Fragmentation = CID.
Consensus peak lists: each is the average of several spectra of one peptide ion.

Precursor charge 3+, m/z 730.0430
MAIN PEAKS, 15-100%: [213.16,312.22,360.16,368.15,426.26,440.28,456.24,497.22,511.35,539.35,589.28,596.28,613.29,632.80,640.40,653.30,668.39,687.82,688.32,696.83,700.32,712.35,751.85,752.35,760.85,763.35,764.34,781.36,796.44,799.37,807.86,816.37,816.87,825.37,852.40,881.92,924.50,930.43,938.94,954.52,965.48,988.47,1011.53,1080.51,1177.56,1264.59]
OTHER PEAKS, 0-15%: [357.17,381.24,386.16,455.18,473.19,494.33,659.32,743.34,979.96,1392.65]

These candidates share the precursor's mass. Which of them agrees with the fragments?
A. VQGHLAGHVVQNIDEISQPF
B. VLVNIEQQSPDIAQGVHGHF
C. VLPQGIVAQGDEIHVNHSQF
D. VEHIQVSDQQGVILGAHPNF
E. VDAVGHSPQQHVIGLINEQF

Candidate B.

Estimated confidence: 99%
Fragment annotation: y8 at 852.40, y11 at 1177.56, y6 at 653.30, y7 at 781.36, y11++ at 589.28, y15++ at 825.37, y4 at 497.22, b5 at 539.35, y17++ at 938.94, b4 at 426.26, y14-NH3++ at 752.35, y12 at 1264.59, y18++ at 988.47, y12++ at 632.80, y7-NH3 at 764.34, y15-H2O++ M+1 at 816.87, y9 at 965.48, y13-NH3++ at 688.32, y15-H2O++ at 816.37, y16++ at 881.92, y14++ at 760.85, y14-H2O++ at 751.85, b2 at 213.16, b6 at 668.39, y13++ at 696.83, y10 at 1080.51, y3 at 360.16, b3 at 312.22, y5 at 596.28, a5 at 511.35, b7 at 796.44, internal LVNI at 440.28, y17-NH3++ at 930.43, b8 at 924.50, internal EQQ-H2O at 368.15, b9 at 1011.53, internal VNIE at 456.24, y13-H2O++ at 687.82, internal NIE at 357.17, internal EQQS at 473.19, internal EQQ at 386.16, y18-NH3++ at 979.96, y18+++ at 659.32, y13 at 1392.65